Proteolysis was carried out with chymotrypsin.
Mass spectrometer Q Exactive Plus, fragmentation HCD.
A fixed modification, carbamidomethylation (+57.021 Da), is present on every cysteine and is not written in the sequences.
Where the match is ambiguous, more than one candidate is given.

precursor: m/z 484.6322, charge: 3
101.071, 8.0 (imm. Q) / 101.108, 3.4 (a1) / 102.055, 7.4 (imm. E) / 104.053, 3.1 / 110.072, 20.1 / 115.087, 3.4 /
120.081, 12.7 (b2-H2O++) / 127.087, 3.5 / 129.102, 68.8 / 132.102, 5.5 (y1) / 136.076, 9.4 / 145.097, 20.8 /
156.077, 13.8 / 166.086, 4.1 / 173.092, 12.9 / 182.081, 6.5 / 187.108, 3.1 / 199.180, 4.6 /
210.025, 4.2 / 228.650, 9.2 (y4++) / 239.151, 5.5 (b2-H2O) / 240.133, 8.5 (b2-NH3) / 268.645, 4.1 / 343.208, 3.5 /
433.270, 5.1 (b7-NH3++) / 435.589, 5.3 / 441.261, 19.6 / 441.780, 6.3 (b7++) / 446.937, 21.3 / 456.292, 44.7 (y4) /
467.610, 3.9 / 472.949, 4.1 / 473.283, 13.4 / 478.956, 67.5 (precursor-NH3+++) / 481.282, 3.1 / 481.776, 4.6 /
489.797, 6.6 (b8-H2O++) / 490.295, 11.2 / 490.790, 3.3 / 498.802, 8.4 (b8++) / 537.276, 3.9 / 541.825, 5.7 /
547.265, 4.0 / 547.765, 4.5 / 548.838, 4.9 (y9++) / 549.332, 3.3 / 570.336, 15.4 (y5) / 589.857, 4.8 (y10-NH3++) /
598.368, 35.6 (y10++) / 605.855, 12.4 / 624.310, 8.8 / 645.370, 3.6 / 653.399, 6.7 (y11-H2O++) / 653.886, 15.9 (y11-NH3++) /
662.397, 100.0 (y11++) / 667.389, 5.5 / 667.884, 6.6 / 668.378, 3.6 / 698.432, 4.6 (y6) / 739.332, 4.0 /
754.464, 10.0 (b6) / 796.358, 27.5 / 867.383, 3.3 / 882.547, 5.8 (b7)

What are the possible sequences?
1. KQVRIEKNPARL (prob. 99%)

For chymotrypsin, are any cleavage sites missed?
No site was missed.